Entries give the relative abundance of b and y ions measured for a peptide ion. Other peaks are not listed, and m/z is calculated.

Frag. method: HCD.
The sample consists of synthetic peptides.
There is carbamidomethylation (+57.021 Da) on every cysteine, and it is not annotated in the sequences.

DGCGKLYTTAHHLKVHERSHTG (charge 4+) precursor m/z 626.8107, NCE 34
-----
994.02 / 19.3 (y17^2)
937.47 / 36.6 (y16^2)
855.94 / 34.7 (y15^2)
823.38 / 53.2 (y7)
805.42 / 28.8 (y14^2)
776.72 / 27.9 (b20^3)
754.90 / 21.6 (y13^2)
724.72 / 29.4 (y19^3)
719.38 / 90.0 (y12^2)
686.32 / 38.3 (y6)
650.85 / 100.0 (y11^2)
631.29 / 28.8 (b6)
625.32 / 33.4 (y16^3)
582.32 / 64.6 (y10^2)
570.96 / 32.4 (y15^3)
557.28 / 18.2 (y5)
537.28 / 20.8 (y14^3)
525.78 / 15.6 (y9^2)
479.92 / 30.3 (y12^3)
434.23 / 20.5 (y11^3)
412.19 / 20.0 (y7^2)
333.09 / 23.8 (b3)
177.09 / 72.8 (y2)
173.06 / 26.4 (b2)
-----

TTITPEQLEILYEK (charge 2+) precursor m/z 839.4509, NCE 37
-----
1475.80 / 1.2 (y12)
1362.72 / 9.7 (y11)
1261.67 / 37.1 (y10)
1164.61 / 12.4 (y9)
1035.57 / 13.0 (y8)
907.51 / 17.1 (y7)
794.43 / 23.4 (y6)
771.39 / 0.5 (b7)
681.86 / 3.0 (y11^2)
665.39 / 34.0 (y5)
631.34 / 16.4 (y10^2)
552.30 / 51.0 (y4)
439.22 / 51.2 (y3)
417.23 / 22.9 (b4)
316.19 / 33.1 (b3)
276.16 / 29.3 (y2)
203.10 / 100.0 (b2)
147.11 / 24.3 (y1)
-----

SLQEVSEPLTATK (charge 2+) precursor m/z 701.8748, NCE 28
-----
1202.63 / 9.5 (y11)
1074.57 / 41.6 (y10)
945.53 / 43.1 (y9)
846.46 / 100.0 (y8)
773.37 / 4.0 (b7)
759.42 / 17.3 (y7)
644.33 / 3.9 (b6)
630.38 / 49.2 (y6)
601.82 / 20.8 (y11^2)
557.29 / 14.0 (b5)
458.22 / 41.9 (b4)
423.73 / 2.0 (y8^2)
420.25 / 10.4 (y4)
329.18 / 25.4 (b3)
319.20 / 10.2 (y3)
248.16 / 6.4 (y2)
201.12 / 33.6 (b2)
147.11 / 10.9 (y1)
-----

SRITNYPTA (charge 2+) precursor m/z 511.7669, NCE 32
-----
735.38 / 100.0 (b6)
572.32 / 49.5 (b5)
467.24 / 2.0 (b8^2)
458.27 / 3.3 (b4)
451.22 / 3.7 (y4)
368.19 / 3.4 (b6^2)
357.22 / 2.9 (b3)
288.16 / 35.2 (y3)
244.14 / 2.1 (b2)
191.10 / 6.6 (y2)
-----

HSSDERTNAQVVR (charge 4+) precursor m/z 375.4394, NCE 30
-----
563.75 / 8.0 (b10^2)
501.31 / 14.7 (y4)
499.72 / 37.9 (b9^2)
464.20 / 80.6 (b8^2)
427.16 / 24.1 (b4)
407.18 / 12.4 (b7^2)
373.26 / 100.0 (y3)
356.65 / 10.7 (b6^2)
312.13 / 4.7 (b3)
274.19 / 82.5 (y2)
225.10 / 27.1 (b2)
187.13 / 2.1 (y3^2)
175.12 / 63.4 (y1)
-----

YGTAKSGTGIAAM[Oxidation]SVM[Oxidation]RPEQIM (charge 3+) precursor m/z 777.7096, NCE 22
-----
1395.64 / 3.0 (y12)
1324.61 / 3.9 (y11)
1253.57 / 9.3 (y10)
1225.59 / 2.3 (b13)
1106.53 / 15.3 (y9)
1091.54 / 24.3 (b21^2)
1084.53 / 16.8 (y21^2)
1078.55 / 21.5 (b12)
1056.02 / 1.6 (y20^2)
1034.99 / 100.0 (b20^2)
1019.50 / 6.3 (y8)
1007.52 / 17.4 (b11)
970.96 / 25.0 (b19^2)
920.43 / 19.7 (y7)
906.44 / 2.2 (b18^2)
857.92 / 36.8 (b17^2)
823.39 / 5.4 (b9)
779.87 / 15.3 (b16^2)
773.40 / 15.6 (y6)
766.37 / 5.1 (b8)
706.35 / 6.9 (b15^2)
698.33 / 8.6 (y12^2)
662.81 / 7.7 (y11^2)
656.81 / 11.1 (b14^2)
627.29 / 13.5 (y10^2)
617.30 / 11.8 (y5)
613.30 / 15.5 (b13^2)
608.30 / 2.7 (b6)
553.77 / 2.8 (y9^2)
539.78 / 36.4 (b12^2)
521.27 / 4.1 (b5)
504.26 / 31.3 (b11^2)
468.74 / 8.4 (b10^2)
393.18 / 2.1 (b4)
391.20 / 4.2 (y3)
322.14 / 3.0 (b3)
263.14 / 25.2 (y2)
221.09 / 2.3 (b2)
150.06 / 12.3 (y1)
-----

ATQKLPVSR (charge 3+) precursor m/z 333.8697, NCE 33
-----
699.45 / 14.1 (y6)
571.36 / 25.3 (y5)
542.33 / 6.0 (b5)
458.27 / 100.0 (y4)
361.22 / 22.7 (y3)
301.15 / 1.4 (b3)
262.15 / 24.2 (y2)
229.64 / 10.0 (y4^2)
175.12 / 39.8 (y1)
173.09 / 6.1 (b2)
-----

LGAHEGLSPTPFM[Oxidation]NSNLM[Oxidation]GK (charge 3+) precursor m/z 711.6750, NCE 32
-----
1207.61 / 5.0 (b12)
1170.53 / 34.0 (y10)
1073.48 / 15.8 (y9)
1010.47 / 9.1 (y19^2)
963.49 / 54.8 (b10)
926.41 / 35.3 (y8)
891.93 / 2.5 (b17^2)
779.37 / 40.8 (y7)
765.39 / 100.0 (b8)
684.82 / 3.0 (y12^2)
678.36 / 44.4 (b7)
665.33 / 20.0 (y6)
604.31 / 3.2 (b12^2)
585.77 / 98.0 (y10^2)
578.30 / 9.8 (y5)
565.27 / 17.3 (b6)
537.24 / 11.6 (y9^2)
530.77 / 3.4 (b11^2)
508.25 / 27.9 (b5)
482.25 / 8.4 (b10^2)
464.25 / 9.5 (y4)
463.71 / 5.6 (y8^2)
431.72 / 16.4 (b9^2)
383.20 / 3.8 (b8^2)
379.21 / 15.4 (b4)
351.17 / 22.1 (y3)
242.15 / 3.1 (b3)
204.13 / 30.2 (y2)
171.11 / 17.8 (b2)
147.11 / 9.1 (y1)
-----